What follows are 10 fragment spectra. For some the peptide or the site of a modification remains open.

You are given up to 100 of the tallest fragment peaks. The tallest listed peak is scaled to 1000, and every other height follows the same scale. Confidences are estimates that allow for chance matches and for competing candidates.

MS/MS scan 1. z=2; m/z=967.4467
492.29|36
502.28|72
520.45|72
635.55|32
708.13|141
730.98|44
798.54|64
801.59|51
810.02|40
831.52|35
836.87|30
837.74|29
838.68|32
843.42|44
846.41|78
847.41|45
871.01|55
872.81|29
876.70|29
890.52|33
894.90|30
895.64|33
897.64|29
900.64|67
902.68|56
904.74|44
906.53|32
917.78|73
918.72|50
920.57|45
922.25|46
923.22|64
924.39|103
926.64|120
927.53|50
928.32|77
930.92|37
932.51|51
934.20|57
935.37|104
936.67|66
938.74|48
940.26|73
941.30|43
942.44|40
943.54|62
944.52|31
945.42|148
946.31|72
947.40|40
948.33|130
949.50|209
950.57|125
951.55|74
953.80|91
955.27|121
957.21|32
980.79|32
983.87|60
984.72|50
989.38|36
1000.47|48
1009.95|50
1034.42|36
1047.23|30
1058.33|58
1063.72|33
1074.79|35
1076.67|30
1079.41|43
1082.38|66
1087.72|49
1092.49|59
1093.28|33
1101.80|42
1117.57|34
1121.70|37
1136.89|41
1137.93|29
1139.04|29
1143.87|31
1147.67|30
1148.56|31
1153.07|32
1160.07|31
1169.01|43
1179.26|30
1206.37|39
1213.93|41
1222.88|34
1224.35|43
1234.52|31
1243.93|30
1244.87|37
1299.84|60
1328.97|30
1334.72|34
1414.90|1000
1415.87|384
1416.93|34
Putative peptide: FTTGIPSEGVFYSDSNGR
Est. probability: 90%
Molecular formula: C85H124N22O30
Explained intensity: 30%
Residues the ladder does not order: F1-I5, P6-G9, S13-R18
Fragment assignments:
ion	m/z
b5	520.45
y6	635.55
y13 2+	708.13
y7	798.54
b9	890.52
y8	945.42
y8 13C	946.31
y13	1414.90
y13 13C	1415.87

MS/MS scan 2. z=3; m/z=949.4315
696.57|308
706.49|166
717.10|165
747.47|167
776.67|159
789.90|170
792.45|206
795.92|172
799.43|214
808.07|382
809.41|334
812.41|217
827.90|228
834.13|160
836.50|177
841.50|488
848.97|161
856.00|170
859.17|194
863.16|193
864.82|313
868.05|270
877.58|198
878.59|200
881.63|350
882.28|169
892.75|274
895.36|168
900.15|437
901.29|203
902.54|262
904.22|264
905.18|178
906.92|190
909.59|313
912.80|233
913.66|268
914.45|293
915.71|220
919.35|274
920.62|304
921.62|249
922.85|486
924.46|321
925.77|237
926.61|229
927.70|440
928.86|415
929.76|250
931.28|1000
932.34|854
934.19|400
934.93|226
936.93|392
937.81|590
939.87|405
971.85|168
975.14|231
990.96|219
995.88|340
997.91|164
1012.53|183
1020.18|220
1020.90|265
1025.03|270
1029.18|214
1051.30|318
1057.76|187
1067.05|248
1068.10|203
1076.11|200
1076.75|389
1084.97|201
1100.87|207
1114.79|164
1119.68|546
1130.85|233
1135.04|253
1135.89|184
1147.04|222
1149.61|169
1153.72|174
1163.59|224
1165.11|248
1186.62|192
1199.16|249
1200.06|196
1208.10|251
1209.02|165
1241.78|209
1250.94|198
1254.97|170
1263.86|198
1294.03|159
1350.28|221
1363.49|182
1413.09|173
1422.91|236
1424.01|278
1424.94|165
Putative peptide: HPVAPSNSLSYAENFLYM(ox)LDSM(ox)GDR
Est. probability: 90%
Molecular formula: C123H184N32O42S2
Explained intensity: 10%
Residues the ladder does not order: H1-S8, L9-Y11, A12-E13, N14-F15, Y17-M18, D20-M22, G23-R25
Fragment assignments:
ion	m/z
y6	696.57
y12 2+	747.47
b15 2+	808.07
y7	809.41
b16 2+	864.82
y17 2+	1029.18
y9	1119.68
b11	1153.72
b22 2+	1250.94

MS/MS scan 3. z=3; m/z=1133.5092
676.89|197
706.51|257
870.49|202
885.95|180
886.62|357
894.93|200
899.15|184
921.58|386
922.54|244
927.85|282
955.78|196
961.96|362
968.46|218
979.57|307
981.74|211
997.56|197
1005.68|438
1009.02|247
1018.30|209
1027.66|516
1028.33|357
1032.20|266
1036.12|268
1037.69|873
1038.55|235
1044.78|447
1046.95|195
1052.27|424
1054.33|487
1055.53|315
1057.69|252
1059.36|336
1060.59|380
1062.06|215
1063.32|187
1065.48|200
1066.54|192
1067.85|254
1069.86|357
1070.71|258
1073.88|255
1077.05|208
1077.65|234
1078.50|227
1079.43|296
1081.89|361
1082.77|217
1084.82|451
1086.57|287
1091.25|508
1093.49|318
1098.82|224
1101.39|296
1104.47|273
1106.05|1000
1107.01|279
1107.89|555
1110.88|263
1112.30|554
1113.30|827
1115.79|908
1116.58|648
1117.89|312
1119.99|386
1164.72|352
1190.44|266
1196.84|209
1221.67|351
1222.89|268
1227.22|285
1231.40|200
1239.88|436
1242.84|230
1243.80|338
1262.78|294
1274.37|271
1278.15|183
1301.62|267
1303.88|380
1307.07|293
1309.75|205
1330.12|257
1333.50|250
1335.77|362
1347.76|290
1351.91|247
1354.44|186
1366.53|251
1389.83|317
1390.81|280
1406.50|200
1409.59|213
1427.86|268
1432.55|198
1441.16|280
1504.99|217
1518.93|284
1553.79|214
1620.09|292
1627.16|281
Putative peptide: (pyro)-QEADKHTEALNAVTEFLEM(ox)GTYSQWDEEK
Est. probability: 95%
Molecular formula: C147H216N36O55S
Explained intensity: 12%
Residues the ladder does not order: Q1-H6, E8-L17, S23-Q24, W25-E28
Fragment assignments:
ion	m/z
y5	706.51
y7	921.58
y8	1084.82
b20 2+	1107.89
b22 2+	1239.88
y10	1242.84
y22 2+	1303.88
y23 2+	1354.44
y11	1389.83
y12	1518.93
b28 2+	1627.16

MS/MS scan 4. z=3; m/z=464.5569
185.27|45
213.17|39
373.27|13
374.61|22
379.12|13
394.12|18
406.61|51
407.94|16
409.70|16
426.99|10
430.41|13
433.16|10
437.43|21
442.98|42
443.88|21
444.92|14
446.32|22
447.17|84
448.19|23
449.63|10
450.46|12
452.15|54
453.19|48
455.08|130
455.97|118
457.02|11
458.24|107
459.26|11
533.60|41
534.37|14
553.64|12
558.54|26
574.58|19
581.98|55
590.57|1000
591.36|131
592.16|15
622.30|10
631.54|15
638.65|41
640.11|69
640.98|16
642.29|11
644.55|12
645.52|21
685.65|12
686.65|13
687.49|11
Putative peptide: LVNYNHM(ox)MPTR
Est. probability: 70%
Also possible: LVNYNHMM(ox)PTR (30%)
Same sequence; the site is what is uncertain.
Fragment assignments, taking the likeliest candidate:
ion	m/z
a2	185.27
b2	213.17
y9 2+	590.57
y10 2+	640.11

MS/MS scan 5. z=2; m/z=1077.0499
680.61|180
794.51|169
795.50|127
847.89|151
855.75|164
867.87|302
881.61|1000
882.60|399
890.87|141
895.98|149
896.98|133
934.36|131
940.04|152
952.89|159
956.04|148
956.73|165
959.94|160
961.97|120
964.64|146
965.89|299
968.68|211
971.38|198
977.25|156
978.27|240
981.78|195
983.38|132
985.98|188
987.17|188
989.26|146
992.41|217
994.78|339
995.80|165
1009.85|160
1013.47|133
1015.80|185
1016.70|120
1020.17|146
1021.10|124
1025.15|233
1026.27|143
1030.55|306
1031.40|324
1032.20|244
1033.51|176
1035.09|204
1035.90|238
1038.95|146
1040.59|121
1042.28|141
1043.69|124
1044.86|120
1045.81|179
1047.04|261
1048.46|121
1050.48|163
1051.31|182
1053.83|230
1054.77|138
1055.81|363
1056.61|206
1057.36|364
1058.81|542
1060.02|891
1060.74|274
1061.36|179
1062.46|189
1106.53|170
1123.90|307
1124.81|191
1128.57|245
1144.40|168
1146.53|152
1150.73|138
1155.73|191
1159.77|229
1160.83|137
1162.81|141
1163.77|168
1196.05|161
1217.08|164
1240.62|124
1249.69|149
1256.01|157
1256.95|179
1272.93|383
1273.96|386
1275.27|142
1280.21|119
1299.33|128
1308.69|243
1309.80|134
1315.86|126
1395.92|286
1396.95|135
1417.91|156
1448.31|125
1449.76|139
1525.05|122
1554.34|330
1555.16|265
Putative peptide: ALLAFLESNAEISNSEAFAR
Est. probability: 90%
Molecular formula: C95H149N25O32
Explained intensity: 25%
Residues the ladder does not order: A1-L6, N9-A10, S15-R20
Fragment assignments:
ion	m/z
y6	680.61
y7	794.51
y8	881.61
y8 13C	882.60
y9	994.78
y9 13C	995.80
b10	1030.55
y10	1123.90
y10 13C	1124.81
b11	1159.77
b11 13C	1160.83
b12	1272.93
b12 13C	1273.96
y12	1308.69
y12 13C	1309.80
y13	1395.92
y13 13C	1396.95
y14	1525.05

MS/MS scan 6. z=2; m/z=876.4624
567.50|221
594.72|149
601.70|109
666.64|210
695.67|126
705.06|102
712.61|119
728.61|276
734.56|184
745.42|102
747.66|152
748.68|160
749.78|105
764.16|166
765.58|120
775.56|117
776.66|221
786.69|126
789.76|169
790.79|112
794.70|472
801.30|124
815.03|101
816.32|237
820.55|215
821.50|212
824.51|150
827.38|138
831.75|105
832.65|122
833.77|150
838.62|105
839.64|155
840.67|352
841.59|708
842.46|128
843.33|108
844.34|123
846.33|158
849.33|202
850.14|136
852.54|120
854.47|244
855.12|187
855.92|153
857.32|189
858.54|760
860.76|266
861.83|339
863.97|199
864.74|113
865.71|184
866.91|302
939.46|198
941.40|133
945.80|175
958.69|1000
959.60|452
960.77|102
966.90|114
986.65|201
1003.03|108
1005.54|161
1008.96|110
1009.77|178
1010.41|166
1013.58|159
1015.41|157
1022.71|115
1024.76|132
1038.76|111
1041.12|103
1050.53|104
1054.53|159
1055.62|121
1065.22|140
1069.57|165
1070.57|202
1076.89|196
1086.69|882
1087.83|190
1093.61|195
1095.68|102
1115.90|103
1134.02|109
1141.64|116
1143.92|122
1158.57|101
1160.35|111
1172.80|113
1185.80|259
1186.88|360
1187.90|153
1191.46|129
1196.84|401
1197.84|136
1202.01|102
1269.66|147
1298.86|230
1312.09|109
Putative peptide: VVGVVLVQPFYGGM(ox)DR
Est. probability: 99%
Molecular formula: C80H126N20O22S
Explained intensity: 22%
Residues the ladder does not order: V1-V5, P9-F10, Y11-R16
Fragment assignments:
ion	m/z
b6	567.50
b7	666.64
b8-H2O	776.66
b8	794.70
y8	958.69
y8 13C	959.60
b10	1038.76
y9	1086.69
y9 13C	1087.83
y10	1185.80
y11	1298.86

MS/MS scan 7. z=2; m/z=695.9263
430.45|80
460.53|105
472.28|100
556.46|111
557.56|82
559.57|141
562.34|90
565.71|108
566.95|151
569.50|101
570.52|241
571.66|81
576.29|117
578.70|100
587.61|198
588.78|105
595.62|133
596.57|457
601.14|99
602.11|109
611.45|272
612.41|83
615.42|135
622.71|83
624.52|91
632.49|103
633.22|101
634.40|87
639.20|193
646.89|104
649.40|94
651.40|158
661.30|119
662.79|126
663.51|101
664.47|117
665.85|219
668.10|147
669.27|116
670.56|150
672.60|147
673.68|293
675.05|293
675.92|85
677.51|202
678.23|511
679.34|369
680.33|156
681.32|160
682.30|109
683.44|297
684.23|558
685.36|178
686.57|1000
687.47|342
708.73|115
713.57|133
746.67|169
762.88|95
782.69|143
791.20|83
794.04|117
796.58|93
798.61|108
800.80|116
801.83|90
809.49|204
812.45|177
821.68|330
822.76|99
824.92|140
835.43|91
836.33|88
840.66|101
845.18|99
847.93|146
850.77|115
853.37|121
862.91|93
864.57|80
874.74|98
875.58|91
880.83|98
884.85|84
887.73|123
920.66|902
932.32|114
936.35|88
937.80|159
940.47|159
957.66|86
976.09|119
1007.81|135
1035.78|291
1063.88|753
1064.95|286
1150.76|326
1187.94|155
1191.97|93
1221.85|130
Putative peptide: AQQPALVLGPVIGK
Est. probability: 90%
Molecular formula: C64H111N17O17
Explained intensity: 23%
Residues the ladder does not order: A1-Q2, P4-L6, G9-I12, G13-K14
Fragment assignments:
ion	m/z
y6	570.52
y6 13C	571.66
y12 2+	596.57
y7	683.44
parent-H2O 2+	686.57
y8	782.69
b8	821.68
b8 13C	822.76
b10-H2O	957.66
y11	1063.88
y11 13C	1064.95
b12	1187.94
y12	1191.97

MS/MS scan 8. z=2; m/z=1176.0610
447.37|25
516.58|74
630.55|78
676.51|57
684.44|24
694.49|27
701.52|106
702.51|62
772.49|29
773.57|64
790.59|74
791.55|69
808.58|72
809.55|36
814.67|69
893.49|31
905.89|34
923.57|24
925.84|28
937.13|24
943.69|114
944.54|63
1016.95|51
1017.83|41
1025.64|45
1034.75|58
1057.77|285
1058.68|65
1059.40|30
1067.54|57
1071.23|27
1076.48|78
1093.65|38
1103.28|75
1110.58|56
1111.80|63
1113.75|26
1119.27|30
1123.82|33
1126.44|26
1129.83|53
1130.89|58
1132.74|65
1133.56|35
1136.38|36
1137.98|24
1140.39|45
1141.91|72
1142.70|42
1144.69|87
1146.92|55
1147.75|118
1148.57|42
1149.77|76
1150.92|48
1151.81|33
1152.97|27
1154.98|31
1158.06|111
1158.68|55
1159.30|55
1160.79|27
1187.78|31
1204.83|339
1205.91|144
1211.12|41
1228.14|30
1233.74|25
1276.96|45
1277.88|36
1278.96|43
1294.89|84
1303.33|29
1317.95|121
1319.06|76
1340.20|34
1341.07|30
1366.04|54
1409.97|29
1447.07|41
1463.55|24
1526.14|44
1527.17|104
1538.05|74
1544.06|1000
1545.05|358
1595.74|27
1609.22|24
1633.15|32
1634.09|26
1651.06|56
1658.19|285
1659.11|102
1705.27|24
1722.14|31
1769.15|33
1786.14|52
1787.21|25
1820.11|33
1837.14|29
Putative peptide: AETYTQNPELFNELANGQSPK
Est. probability: 99%
Molecular formula: C102H155N27O37
Explained intensity: 61%
Residues the ladder does not order: A1-T5, P8-E9, G17-K21
Fragment assignments:
ion	m/z
b4-H2O	447.37
y5	516.58
y6	630.55
b6-H2O	676.51
b6	694.49
y7	701.52
y7 13C	702.51
b7-H2O	790.59
b7	808.58
b7 13C	809.55
y8	814.67
y9	943.69
y9 13C	944.54
b9	1034.75
y10	1057.77
y10 13C	1058.68
b10-H2O	1129.83
b10	1147.75
b10 13C	1148.57
y11-NH3	1187.78
y11	1204.83
y11 13C	1205.91
b11	1294.89
y12	1317.95
y12 13C	1319.06
b13	1538.05
y14	1544.06
y14 13C	1545.05
b14	1651.06
y15	1658.19
y15 13C	1659.11
b15	1722.14
y16-NH3	1769.15
y16	1786.14
y16 13C	1787.21

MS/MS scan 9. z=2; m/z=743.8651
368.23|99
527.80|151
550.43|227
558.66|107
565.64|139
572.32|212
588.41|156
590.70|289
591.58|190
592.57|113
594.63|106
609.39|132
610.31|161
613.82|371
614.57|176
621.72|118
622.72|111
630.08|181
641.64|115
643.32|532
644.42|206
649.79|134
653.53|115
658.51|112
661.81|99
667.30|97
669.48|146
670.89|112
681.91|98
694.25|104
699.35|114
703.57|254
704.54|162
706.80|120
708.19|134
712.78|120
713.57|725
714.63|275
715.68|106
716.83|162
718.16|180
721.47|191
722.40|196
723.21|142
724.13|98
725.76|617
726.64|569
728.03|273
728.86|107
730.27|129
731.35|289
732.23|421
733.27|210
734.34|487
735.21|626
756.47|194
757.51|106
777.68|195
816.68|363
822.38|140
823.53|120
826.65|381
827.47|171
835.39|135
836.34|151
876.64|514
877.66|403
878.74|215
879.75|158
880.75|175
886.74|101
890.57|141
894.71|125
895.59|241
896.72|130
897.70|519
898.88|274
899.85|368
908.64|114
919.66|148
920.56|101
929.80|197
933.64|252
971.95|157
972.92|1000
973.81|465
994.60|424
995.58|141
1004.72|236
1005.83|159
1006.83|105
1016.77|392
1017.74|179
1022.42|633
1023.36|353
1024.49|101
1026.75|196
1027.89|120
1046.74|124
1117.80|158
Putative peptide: EPSFEALYQQFK
Est. probability: 90%
Molecular formula: C70H99N15O21
Explained intensity: 19%
Residues the ladder does not order: E1-F4, Q9-K12
Fragment assignments:
ion	m/z
y4	550.43
b5-H2O	572.32
y5	713.57
y5 13C	714.63
parent-H2O 2+	735.21
b7-H2O	756.47
b7-H2O 13C	757.51
y6	826.65
y6 13C	827.47
y7	897.70
y7 13C	898.88
b8-H2O	919.66
b8-H2O 13C	920.56
y8	1026.75
y8 13C	1027.89

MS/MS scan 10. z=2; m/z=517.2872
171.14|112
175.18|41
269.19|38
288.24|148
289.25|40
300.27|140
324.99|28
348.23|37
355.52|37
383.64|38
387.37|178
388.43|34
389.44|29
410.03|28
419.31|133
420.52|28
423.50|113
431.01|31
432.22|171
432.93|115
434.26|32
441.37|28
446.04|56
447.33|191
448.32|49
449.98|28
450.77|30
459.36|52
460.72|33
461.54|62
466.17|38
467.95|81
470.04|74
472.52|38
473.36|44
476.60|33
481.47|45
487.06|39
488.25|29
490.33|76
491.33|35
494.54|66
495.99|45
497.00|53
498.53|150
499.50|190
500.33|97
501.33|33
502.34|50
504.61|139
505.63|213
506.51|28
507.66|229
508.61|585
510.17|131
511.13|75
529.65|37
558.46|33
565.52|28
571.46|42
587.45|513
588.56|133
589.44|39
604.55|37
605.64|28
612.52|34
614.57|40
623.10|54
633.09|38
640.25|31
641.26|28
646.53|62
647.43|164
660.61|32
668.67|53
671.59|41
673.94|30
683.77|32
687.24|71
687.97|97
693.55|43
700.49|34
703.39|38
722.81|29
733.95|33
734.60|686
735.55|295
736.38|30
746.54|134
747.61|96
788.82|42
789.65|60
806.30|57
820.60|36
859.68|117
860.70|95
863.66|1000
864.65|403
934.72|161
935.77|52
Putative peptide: VAEFAEVIR
Est. probability: 50%
Also possible: VAEFAEVLR (50%)
These differ only by I and L, which have the same mass.
Fragment assignments, taking the likeliest candidate:
ion	m/z
b2	171.14
y1	175.18
y2	288.24
b3	300.27
y3	387.37
y3 13C	388.43
a4	419.31
y7-H2O 2+	423.50
b4	447.33
b4 13C	448.32
y8 2+	467.95
y4-NH3	499.50
parent-H2O 2+	508.61
y5	587.45
y5 13C	588.56
b6	647.43
y6	734.60
y6 13C	735.55
b7	746.54
b8	859.68
y7	863.66
y7 13C	864.65
y8	934.72
y8 13C	935.77

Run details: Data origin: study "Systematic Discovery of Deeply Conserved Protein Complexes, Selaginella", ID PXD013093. Organism(s): Selaginella moellendorffii. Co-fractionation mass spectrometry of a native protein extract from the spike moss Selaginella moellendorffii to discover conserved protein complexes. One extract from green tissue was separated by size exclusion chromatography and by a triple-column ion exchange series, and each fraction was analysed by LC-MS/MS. The protease here was trypsin. Instrument = Orbitrap Fusion Lumos. Low-resolution MS/MS; allow 0.5 m/z on fragment masses.